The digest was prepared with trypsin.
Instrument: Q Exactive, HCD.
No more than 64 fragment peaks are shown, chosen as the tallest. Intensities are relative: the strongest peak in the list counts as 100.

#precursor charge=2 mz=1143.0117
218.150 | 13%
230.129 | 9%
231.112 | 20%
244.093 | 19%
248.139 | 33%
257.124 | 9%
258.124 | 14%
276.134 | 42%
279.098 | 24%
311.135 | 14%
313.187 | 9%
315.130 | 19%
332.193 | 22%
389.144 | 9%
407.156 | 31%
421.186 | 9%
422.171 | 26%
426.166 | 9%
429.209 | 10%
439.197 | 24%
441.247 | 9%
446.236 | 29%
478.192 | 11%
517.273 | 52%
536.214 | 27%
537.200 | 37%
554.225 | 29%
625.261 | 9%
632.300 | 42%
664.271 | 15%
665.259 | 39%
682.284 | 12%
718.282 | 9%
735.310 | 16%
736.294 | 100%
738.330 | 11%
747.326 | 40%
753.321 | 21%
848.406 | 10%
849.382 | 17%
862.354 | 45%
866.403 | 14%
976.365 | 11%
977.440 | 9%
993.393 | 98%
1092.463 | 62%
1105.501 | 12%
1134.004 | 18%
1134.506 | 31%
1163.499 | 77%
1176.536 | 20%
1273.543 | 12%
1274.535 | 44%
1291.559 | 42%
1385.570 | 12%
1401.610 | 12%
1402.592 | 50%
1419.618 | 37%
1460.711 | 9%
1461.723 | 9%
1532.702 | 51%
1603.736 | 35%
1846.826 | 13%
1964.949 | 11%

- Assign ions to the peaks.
  218.150	y2+
244.093	internal DQ
248.139	a2+
257.124	internal QQ
258.124	b2-H2O+
276.134	b2+
279.098	internal YD
313.187	internal QAL
315.130	internal DQA
332.193	y3+
407.156	internal YDQ
421.186	b3-H2O+
422.171	b3-NH3+
426.166	internal FYD
429.209	y4-NH3+
439.197	b3+
441.247	internal QALQ
446.236	y4+
478.192	internal YDQA
517.273	y5+
536.214	b4-H2O+
537.200	b4-NH3+
554.225	b4+
632.300	y6+
664.271	b5-H2O+
665.259	b5-NH3+
682.284	b5+
735.310	b6-H2O+
736.294	b6-NH3+
747.326	y7+
753.321	b6+
849.382	b7-NH3+
862.354	y8+
866.403	b7+
976.365	y9-NH3+
977.440	b8-NH3+
993.393	y9+
1092.463	y10+
1105.501	b9-NH3+
1134.004	prec-H2O++
1134.506	prec-NH3++
1163.499	y11+
1176.536	b10-NH3+
1273.543	y12-H2O+
1274.535	y12-NH3+
1291.559	y12+
1401.610	y13-H2O+
1402.592	y13-NH3+
1419.618	y13+
1532.702	y14+
1603.736	y15+
1846.826	y17+

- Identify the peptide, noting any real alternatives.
  #1 QFYDQALQQAVMDDDANNAK | 99%

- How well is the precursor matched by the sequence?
  +1.0 ppm, based on a calculated m/z of 1143.0106.

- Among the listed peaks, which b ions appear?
  b2, b3, b4, b5, b6 and b7.

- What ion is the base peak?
  That peak, m/z 736.294, is b6-NH3+: the first 6 residues (QFYDQA), charge 1+ after loss of ammonia.